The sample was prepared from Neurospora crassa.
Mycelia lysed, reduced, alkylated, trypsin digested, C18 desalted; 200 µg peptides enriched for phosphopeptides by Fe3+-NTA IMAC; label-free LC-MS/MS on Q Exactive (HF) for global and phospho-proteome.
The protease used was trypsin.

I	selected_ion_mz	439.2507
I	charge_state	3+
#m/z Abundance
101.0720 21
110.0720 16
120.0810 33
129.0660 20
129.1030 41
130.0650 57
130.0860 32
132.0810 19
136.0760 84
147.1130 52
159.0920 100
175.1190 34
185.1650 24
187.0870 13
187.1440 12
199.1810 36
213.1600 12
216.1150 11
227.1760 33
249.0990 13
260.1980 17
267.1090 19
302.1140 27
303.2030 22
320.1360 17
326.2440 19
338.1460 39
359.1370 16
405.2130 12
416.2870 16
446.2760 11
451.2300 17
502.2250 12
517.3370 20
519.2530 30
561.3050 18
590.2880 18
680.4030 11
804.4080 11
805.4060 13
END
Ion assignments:
y1 +R	175.12
y3 +TE	405.21
y4 +N	519.25
y5 +A	590.29
b2 +II	227.18
b3 +V	326.24
y4-NH3	502.23
a2	199.18
W immonium	159.09
Best candidate: IIVLWTANTER
Estimated confidence: 95%
Modifications: none; Molecular formula: C60H98N16O17; Explained intensity: 29%; Protein match: inositol-3-phosphate synthase (inl, Q1K6Y9); Protein positions: 245-255; Taxon: Neurospora crassa; Neutral mass: 1314.730 Da; Order not fixed by the main ion series: L4-T6, T9-E10
Further peaks fit a co-eluting peptide: EHALLAYTLGVK (3+, m/z 438.92): y1 147.11, b2 267.11, y3 303.20, b3 338.15, y4 416.29, b4 451.23, y5 517.34, y6 680.40